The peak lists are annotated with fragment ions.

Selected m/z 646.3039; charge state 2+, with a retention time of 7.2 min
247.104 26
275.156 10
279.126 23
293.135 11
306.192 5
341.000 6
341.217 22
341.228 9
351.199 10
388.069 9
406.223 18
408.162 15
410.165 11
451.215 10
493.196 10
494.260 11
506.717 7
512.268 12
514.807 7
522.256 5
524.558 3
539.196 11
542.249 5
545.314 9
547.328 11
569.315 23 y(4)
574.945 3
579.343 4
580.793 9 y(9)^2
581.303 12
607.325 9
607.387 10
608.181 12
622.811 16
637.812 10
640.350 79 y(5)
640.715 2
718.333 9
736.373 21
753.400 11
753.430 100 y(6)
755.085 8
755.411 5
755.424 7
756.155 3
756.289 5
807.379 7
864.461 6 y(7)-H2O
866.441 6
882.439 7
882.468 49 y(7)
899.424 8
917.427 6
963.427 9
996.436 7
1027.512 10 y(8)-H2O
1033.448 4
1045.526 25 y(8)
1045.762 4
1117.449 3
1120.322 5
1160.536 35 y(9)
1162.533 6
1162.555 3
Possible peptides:
- MDYELAEVH(+57.02)K (50%)
- MDYELAE(+57.02)VHK (20%)
Neutral mass: 1290.593 Da

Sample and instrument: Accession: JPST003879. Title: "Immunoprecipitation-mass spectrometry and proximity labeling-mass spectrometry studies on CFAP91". Source species: Mus musculus. Conditions of this sample: method: nanoLC-MS/MS, timsTOF Pro. Proteins were subjected to digestion with trypsin.